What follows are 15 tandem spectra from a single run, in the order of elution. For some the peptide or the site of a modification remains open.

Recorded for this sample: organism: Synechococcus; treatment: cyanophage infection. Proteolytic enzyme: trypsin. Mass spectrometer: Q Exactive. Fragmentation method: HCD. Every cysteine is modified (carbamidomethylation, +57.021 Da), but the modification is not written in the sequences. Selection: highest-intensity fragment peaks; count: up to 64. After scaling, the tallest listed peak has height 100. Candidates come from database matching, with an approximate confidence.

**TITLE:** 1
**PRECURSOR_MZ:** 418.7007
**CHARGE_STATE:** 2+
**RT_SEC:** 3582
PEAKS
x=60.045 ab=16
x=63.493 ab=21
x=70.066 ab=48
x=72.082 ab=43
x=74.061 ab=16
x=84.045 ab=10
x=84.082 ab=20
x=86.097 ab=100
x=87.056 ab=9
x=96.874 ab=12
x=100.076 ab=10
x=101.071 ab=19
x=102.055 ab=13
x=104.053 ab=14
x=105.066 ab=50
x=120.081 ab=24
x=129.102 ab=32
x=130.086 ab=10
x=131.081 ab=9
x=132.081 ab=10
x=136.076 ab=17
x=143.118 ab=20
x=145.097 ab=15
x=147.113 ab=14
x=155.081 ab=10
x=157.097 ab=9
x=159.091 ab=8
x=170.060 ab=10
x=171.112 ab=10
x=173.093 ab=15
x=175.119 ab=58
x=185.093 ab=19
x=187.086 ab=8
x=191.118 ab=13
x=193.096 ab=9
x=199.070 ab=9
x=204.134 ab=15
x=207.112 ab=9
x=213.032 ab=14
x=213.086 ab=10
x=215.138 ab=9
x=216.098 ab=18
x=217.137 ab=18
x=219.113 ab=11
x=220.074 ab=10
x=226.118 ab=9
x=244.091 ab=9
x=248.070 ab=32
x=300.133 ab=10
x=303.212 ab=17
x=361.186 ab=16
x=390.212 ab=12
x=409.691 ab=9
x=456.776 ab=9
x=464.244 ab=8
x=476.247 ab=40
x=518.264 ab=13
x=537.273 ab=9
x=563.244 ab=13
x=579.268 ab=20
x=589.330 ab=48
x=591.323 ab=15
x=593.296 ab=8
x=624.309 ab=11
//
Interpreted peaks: nothing assigned
Suggested sequence: none found

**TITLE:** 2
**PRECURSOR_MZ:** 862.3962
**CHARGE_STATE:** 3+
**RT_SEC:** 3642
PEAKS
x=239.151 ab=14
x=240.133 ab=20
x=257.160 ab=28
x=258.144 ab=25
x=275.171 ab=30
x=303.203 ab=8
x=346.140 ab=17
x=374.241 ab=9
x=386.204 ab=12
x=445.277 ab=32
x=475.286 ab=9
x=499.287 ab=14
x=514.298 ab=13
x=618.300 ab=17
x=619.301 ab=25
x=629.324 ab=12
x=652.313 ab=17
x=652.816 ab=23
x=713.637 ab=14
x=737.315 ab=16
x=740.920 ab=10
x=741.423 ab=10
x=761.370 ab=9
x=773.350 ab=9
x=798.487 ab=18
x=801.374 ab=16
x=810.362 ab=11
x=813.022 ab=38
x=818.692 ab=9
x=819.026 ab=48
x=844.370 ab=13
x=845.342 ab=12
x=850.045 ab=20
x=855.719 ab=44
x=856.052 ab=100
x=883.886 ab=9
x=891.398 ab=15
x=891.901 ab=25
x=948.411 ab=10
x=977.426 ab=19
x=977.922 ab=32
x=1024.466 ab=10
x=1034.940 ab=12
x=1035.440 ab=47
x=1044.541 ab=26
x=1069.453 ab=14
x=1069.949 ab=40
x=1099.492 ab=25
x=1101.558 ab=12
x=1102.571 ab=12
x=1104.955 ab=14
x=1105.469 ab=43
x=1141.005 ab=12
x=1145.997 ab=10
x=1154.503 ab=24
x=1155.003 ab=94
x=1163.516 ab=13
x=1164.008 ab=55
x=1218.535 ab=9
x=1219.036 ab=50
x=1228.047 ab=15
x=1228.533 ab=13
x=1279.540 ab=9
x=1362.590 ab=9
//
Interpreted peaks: nothing assigned
Suggested sequence: no reliable match

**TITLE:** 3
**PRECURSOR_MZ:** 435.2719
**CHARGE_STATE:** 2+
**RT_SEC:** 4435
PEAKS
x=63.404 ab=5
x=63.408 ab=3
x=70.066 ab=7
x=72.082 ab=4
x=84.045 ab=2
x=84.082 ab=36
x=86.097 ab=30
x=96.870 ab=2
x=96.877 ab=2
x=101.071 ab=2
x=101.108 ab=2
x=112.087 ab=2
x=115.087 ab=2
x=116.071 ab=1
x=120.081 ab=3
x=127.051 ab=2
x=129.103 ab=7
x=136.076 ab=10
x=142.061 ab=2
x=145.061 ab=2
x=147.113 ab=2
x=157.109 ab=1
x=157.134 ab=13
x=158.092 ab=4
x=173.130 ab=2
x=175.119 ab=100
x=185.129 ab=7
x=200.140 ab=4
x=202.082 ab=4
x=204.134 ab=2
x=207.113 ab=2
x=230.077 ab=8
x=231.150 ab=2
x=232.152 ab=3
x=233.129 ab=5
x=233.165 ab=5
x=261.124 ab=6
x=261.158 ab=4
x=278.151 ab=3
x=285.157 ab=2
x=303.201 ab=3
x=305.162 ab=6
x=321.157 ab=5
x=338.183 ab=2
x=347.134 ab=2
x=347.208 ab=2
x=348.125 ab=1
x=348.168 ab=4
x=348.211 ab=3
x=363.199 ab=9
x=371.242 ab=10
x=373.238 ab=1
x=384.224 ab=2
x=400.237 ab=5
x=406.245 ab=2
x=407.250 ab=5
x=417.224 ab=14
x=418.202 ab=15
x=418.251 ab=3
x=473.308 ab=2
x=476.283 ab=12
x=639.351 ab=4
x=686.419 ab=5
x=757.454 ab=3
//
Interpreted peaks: nothing assigned
Suggested sequence: no peptide assigned

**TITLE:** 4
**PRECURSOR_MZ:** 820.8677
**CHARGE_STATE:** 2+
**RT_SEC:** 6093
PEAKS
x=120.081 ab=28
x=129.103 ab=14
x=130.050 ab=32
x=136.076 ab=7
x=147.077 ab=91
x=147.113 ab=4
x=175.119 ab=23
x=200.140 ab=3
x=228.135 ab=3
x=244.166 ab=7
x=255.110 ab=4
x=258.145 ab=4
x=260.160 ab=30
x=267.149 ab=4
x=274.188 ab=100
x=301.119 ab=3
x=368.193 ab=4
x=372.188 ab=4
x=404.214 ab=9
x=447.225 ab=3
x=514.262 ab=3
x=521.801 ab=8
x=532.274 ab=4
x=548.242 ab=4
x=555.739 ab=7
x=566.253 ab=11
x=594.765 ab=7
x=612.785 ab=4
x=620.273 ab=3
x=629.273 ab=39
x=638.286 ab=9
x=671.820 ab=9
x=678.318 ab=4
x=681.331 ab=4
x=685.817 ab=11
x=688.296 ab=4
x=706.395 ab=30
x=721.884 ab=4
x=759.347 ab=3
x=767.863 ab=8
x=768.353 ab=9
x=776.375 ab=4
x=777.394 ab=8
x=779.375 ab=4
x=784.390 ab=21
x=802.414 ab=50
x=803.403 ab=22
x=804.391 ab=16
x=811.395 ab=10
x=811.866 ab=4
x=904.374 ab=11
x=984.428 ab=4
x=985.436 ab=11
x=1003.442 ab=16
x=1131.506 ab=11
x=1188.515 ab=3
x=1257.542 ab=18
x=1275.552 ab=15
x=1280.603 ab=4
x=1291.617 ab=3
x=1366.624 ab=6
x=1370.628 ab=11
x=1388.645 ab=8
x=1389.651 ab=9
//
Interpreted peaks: nothing assigned
Suggested sequence: not identified

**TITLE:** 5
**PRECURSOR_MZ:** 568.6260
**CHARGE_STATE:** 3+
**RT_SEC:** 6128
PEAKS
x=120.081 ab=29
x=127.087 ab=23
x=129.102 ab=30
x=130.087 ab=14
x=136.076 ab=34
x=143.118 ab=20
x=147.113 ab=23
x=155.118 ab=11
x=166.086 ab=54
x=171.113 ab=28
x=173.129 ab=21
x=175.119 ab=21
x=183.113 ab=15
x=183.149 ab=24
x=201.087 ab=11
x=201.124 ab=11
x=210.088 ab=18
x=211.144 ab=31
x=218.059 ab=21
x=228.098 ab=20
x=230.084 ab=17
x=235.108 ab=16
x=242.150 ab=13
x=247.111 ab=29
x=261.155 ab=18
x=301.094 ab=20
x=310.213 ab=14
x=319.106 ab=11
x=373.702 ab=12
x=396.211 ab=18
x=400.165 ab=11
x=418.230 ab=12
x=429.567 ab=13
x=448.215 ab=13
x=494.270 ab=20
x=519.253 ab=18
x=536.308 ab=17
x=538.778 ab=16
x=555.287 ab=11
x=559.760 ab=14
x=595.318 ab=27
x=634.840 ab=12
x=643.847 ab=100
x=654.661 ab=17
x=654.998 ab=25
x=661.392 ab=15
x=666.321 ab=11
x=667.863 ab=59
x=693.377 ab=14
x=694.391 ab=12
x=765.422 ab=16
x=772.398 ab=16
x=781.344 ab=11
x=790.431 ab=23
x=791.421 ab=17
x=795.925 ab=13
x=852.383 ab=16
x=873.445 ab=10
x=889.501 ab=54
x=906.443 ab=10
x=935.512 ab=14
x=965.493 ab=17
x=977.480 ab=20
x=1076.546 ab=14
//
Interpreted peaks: nothing assigned
Suggested sequence: unassigned

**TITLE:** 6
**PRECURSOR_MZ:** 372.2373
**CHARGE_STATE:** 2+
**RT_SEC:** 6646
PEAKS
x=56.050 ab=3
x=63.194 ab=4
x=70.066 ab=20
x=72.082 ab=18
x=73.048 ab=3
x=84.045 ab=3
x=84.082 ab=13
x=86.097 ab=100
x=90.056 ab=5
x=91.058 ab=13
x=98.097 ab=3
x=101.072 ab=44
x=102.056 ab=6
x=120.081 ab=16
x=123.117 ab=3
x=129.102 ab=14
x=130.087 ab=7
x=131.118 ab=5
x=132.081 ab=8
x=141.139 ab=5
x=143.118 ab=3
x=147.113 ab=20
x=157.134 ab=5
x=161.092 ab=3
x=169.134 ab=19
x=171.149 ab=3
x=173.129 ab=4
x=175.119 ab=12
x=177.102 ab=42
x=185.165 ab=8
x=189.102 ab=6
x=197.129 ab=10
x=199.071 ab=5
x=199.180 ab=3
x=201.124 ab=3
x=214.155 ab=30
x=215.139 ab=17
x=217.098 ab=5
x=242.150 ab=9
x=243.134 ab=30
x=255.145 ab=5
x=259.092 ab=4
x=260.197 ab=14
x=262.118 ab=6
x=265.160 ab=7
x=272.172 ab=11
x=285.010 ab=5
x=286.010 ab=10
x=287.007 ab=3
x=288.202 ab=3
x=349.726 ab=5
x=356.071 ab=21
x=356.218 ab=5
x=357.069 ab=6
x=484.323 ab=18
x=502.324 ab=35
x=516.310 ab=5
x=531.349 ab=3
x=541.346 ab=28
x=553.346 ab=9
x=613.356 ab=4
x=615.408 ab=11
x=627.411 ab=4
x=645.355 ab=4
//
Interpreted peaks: nothing assigned
Suggested sequence: unidentified

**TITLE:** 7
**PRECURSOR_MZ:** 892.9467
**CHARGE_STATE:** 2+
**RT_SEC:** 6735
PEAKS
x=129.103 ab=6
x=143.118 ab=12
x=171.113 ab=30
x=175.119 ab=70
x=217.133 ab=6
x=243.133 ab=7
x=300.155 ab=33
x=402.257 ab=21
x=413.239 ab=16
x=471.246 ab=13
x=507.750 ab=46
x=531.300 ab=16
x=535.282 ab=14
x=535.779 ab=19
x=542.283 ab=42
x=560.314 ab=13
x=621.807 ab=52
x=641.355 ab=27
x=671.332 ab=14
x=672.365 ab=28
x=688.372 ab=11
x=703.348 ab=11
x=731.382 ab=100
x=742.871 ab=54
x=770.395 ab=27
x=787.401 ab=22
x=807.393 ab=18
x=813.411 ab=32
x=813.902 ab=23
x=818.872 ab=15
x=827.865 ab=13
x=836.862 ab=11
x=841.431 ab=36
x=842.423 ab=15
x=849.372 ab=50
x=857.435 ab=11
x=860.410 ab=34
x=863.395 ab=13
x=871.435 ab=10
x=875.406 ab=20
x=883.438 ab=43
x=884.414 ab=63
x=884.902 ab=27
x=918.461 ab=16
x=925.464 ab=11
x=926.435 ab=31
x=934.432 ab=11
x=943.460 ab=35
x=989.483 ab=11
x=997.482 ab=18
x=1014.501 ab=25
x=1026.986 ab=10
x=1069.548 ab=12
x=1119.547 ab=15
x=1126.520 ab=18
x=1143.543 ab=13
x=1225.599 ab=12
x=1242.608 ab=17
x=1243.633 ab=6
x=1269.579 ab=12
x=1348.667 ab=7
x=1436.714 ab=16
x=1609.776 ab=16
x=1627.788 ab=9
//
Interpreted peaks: nothing assigned
Suggested sequence: unassigned

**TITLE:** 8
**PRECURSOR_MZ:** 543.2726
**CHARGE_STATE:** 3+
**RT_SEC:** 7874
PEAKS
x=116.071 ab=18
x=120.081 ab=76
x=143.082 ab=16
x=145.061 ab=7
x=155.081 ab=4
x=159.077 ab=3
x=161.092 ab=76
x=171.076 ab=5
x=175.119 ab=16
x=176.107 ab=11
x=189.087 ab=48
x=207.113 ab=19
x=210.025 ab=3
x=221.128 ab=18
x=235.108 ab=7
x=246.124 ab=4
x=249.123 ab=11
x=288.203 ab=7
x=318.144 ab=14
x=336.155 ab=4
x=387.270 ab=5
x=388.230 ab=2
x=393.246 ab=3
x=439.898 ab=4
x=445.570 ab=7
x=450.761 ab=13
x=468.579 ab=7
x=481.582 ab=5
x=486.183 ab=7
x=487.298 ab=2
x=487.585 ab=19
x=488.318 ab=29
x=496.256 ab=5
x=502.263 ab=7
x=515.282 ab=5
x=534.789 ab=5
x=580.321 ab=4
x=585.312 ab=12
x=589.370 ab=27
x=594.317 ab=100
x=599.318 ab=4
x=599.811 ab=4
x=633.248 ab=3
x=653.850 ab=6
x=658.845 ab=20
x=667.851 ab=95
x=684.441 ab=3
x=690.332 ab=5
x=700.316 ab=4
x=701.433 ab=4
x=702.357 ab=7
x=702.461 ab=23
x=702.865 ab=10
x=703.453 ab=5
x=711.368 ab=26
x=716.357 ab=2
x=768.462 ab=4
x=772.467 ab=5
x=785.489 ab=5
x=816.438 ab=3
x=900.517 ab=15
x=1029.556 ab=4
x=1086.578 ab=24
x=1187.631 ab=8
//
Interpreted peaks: nothing assigned
Suggested sequence: no reliable match

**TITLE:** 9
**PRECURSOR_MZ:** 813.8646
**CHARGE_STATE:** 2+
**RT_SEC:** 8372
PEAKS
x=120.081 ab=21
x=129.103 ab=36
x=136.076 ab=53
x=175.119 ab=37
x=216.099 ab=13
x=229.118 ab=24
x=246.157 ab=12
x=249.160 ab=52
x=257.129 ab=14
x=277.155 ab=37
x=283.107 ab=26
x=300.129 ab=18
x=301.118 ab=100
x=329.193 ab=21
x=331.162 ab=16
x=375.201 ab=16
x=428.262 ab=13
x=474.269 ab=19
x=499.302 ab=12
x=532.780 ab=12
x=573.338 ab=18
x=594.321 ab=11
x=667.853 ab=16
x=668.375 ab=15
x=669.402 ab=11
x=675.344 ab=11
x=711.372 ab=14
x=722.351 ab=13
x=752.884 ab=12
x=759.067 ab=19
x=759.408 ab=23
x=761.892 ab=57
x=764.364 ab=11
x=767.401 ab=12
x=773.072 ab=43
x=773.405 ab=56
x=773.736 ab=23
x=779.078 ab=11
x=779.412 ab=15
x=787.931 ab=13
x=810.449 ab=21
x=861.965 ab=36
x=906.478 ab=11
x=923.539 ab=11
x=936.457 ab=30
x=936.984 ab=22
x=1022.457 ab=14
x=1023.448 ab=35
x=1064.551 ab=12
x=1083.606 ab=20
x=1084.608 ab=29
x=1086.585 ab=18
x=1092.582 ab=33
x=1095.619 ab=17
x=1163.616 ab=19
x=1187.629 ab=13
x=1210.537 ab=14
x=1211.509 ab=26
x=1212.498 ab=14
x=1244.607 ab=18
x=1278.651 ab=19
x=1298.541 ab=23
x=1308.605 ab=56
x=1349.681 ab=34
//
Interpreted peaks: nothing assigned
Suggested sequence: unassigned

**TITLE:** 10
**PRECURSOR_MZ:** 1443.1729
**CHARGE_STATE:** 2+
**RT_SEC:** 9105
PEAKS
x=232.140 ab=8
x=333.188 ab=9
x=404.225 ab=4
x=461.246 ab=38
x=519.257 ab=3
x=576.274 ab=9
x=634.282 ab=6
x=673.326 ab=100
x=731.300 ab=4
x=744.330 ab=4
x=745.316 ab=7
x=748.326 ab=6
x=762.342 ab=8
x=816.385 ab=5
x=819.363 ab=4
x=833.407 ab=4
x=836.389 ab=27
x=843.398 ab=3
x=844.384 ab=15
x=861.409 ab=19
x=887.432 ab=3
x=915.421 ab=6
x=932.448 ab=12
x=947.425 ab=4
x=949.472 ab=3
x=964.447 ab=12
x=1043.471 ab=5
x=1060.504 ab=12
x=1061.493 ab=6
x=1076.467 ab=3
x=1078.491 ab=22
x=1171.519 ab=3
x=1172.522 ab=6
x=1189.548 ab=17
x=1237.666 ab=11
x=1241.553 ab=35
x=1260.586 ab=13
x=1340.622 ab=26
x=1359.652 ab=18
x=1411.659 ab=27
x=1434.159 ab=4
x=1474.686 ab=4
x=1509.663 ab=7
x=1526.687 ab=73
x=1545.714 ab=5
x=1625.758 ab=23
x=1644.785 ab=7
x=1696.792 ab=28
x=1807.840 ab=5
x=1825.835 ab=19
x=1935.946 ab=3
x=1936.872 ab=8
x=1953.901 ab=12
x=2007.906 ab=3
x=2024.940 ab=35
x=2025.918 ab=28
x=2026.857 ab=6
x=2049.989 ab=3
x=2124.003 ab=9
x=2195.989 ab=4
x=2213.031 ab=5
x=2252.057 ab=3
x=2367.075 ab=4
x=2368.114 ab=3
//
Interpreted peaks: nothing assigned
Suggested sequence: unassigned

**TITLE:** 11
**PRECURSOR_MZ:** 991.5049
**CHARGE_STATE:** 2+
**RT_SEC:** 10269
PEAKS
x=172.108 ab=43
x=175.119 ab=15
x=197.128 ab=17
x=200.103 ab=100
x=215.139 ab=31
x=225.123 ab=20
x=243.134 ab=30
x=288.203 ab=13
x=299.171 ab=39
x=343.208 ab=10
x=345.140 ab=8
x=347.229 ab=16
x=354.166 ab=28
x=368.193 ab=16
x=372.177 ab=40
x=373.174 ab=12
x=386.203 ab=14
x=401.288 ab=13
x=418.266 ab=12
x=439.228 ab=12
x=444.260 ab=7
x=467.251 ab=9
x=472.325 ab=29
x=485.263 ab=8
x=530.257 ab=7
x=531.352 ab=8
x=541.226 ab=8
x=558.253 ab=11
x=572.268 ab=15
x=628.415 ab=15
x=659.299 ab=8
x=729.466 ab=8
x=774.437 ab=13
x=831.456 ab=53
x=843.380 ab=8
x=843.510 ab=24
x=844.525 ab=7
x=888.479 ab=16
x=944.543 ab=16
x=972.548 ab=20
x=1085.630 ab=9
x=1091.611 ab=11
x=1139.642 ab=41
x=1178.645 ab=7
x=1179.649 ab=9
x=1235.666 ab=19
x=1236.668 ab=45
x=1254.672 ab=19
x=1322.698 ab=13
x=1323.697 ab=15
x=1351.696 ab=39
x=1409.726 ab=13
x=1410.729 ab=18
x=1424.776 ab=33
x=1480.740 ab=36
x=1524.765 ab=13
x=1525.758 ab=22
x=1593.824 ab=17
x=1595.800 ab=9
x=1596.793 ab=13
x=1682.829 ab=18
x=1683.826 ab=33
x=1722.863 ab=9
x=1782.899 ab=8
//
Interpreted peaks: nothing assigned
Suggested sequence: no reliable match

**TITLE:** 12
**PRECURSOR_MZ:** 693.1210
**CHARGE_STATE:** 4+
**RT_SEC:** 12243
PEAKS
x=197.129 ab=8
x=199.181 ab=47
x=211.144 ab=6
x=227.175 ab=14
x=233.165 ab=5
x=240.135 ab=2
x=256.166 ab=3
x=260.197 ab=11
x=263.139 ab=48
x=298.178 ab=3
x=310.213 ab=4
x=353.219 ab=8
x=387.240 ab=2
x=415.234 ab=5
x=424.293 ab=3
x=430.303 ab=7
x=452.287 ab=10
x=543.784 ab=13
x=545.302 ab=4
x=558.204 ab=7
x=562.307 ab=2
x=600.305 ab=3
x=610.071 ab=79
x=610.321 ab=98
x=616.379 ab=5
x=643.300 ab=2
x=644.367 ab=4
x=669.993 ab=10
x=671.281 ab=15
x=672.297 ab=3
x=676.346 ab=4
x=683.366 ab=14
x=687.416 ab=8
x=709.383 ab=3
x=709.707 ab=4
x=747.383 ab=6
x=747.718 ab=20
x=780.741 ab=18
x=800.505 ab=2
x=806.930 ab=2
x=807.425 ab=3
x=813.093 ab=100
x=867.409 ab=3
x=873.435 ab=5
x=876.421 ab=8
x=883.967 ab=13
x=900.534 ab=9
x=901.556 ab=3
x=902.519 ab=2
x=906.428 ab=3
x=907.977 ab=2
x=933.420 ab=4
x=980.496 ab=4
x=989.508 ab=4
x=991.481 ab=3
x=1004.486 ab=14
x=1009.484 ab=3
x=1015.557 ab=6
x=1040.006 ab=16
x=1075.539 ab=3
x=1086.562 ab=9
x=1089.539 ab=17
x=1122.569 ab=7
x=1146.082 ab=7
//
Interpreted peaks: nothing assigned
Suggested sequence: unknown

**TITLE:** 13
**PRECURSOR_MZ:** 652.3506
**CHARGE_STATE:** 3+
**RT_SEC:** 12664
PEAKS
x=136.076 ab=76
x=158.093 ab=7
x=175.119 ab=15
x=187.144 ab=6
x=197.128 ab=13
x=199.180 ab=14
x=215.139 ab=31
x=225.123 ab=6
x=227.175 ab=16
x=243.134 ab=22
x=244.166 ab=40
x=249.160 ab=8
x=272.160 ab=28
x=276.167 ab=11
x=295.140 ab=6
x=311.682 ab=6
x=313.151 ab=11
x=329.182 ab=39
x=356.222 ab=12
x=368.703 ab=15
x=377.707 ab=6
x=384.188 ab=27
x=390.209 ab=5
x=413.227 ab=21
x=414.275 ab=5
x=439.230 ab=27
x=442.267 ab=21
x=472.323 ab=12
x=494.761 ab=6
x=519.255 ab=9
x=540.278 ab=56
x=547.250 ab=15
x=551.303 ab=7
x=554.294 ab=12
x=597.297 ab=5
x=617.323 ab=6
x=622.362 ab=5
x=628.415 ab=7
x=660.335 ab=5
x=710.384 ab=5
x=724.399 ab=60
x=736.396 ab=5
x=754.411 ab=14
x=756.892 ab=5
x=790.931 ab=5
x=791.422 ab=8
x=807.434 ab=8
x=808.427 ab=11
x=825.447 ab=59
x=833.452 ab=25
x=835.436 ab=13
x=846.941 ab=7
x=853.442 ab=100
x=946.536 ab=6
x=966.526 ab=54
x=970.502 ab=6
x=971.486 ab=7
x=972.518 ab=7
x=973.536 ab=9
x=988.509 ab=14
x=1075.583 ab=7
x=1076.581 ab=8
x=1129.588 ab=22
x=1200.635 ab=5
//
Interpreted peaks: nothing assigned
Suggested sequence: unidentified

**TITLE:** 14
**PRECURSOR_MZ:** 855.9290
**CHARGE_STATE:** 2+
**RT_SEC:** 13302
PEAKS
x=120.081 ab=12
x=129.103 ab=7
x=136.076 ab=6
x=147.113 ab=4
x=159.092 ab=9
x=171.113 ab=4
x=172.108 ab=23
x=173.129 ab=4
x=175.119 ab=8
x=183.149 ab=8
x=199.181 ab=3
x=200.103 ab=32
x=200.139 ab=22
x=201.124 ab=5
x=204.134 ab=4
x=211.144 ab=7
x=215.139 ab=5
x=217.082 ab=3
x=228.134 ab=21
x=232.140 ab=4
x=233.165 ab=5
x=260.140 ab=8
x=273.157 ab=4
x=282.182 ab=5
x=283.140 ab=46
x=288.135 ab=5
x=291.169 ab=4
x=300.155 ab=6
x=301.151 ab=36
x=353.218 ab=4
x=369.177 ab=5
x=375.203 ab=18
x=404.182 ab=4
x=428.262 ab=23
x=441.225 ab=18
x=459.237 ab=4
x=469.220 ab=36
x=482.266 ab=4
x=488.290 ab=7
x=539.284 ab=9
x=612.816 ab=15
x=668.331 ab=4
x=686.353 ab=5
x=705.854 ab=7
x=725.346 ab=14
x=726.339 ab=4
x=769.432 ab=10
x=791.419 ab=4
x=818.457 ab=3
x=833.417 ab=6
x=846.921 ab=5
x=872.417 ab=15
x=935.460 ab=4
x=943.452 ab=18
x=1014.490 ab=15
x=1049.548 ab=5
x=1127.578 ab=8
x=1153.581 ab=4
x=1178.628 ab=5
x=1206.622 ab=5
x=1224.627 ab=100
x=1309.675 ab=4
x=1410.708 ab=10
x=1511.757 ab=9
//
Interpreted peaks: nothing assigned
Suggested sequence: not identified

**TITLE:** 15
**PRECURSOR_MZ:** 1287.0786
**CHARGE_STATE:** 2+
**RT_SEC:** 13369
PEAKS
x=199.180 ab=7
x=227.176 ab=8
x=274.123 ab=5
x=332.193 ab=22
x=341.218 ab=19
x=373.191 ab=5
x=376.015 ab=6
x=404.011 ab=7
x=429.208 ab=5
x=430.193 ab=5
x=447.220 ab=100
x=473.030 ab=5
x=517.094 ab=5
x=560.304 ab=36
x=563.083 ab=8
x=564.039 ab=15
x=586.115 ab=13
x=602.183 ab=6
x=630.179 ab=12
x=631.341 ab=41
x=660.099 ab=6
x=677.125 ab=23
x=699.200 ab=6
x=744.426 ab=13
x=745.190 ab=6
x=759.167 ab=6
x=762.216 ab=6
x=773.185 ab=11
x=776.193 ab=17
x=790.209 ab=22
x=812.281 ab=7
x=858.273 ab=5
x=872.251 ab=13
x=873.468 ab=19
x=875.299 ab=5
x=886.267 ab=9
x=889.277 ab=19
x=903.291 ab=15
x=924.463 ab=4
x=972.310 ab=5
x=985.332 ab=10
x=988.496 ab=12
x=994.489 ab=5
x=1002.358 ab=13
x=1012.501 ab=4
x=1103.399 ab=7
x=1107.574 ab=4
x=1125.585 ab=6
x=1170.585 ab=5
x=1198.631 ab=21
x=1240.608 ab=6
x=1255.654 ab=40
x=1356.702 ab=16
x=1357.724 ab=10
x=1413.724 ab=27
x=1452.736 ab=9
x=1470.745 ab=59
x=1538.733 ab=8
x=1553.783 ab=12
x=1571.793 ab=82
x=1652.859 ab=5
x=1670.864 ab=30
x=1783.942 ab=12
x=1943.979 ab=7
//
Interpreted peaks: nothing assigned
Suggested sequence: no reliable match